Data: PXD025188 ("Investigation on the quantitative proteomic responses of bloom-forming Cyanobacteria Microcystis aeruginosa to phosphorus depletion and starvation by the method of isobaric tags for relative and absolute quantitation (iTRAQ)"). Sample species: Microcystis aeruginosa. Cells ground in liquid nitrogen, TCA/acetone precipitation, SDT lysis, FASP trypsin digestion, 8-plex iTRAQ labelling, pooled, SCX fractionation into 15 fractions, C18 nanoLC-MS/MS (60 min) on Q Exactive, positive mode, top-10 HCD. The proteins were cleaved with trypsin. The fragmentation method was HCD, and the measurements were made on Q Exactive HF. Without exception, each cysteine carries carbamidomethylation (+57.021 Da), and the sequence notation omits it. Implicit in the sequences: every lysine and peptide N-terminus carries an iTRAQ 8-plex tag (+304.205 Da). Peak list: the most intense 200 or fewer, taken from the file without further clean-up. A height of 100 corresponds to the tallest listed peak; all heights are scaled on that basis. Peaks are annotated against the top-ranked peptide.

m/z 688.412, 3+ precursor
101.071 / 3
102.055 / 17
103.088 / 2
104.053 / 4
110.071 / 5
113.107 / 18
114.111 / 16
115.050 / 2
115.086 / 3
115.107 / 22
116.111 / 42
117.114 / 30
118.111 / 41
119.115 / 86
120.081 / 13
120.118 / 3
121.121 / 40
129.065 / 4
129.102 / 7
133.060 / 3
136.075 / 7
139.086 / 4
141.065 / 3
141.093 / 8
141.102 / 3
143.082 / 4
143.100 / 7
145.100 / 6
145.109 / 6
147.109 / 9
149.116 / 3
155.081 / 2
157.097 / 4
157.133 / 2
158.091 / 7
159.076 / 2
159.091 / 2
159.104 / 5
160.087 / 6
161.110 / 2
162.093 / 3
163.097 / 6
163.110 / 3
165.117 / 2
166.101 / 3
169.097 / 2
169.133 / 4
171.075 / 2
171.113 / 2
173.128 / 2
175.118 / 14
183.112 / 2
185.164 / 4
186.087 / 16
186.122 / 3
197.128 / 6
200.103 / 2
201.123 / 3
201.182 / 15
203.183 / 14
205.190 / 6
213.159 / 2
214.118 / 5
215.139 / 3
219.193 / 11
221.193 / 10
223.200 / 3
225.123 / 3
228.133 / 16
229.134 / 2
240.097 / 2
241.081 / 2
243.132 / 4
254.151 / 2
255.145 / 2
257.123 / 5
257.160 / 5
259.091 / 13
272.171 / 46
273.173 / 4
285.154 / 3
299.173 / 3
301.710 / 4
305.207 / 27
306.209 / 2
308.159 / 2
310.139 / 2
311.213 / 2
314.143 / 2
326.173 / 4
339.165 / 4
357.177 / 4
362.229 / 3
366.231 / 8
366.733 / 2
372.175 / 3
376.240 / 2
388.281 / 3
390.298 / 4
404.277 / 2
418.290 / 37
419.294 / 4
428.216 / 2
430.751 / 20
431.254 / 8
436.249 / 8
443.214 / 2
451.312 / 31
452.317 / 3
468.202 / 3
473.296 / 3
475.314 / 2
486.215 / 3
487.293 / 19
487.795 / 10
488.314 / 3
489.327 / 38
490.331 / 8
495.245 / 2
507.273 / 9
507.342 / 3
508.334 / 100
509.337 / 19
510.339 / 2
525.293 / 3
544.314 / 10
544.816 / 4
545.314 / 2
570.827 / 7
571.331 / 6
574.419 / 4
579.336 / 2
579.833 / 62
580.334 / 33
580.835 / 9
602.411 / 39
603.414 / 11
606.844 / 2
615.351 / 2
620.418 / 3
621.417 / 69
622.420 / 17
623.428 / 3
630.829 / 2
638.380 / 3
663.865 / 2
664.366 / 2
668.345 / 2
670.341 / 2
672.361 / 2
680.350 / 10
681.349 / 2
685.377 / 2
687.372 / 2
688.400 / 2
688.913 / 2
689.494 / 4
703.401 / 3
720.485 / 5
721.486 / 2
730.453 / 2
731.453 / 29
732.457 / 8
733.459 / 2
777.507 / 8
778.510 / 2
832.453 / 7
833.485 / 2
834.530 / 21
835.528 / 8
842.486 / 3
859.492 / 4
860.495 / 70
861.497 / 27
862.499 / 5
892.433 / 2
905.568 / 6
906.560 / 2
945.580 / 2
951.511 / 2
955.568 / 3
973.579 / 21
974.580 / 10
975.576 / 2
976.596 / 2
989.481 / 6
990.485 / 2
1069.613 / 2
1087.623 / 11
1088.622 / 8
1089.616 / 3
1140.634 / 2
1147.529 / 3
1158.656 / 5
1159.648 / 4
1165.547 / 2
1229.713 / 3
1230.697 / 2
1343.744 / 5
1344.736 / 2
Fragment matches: 508.334 y2; 119.115 reporter; 860.495 b5; 621.417 y3; 116.111 reporter; 118.111 reporter; 121.121 reporter; 602.411 b3; 489.327 b2; 418.290 b1; 451.312 y1; 117.114 reporter; 731.453 b4; 861.497 b5 iso1; 115.107 reporter; 973.579 b6; 834.530 y6; 509.337 y2 iso1; 113.107 reporter; 102.055 imm. E; 622.420 y3 iso1; 228.133 internal IN; 114.111 reporter; 186.087 internal NA; 259.091 internal EE; 1087.623 b7; 603.414 b3 iso1; 974.580 b6 iso1; 490.331 b2 iso1; 732.457 b4 iso1; 1088.622 b7 iso1; 777.507 y5; 835.528 y6 iso1; 129.102 internal GV-CO; 158.091 internal NA-CO; 905.568 y7; 862.499 b5 iso2; 1158.656 b8; 214.118 internal GGV; 720.485 y4; 257.123 internal NAA; 1343.744 b11; 419.294 b1 iso1; 574.419 a3; 185.164 internal VL-CO; 143.082 internal AA; 129.065 internal AG; 243.132 internal IE; 390.298 a1; 157.097 internal GV; 452.317 y1 iso1; 842.486 b5-H2O; 215.139 internal IE-CO; 115.086 internal AA-CO; 372.175 internal IEE; 120.118 reporter; 225.123 internal IE-H2O; 486.215 internal EEIN; 101.071 internal AG-CO; 285.154 internal AGGV; 623.428 y3 iso2; 955.568 b6-H2O; 778.510 y5 iso1; 241.081 internal EE-H2O; 975.576 b6 iso2; 733.459 b4 iso2; 1344.736 b11 iso1; 200.103 internal AAG; 510.339 y2 iso2; 171.113 internal LG; 311.213 y3++; 213.159 internal VL; 721.486 y4 iso1; 976.596 y8; 1069.613 b7-H2O; 314.143 internal NAAG; 945.580 a6; 1140.634 b8-H2O; 115.050 internal GG
ID: LAIEEINAAGGVLGK
Reliability: secure
Calculated mass: 2062.2248 Da
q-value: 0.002
Order taken from the database: none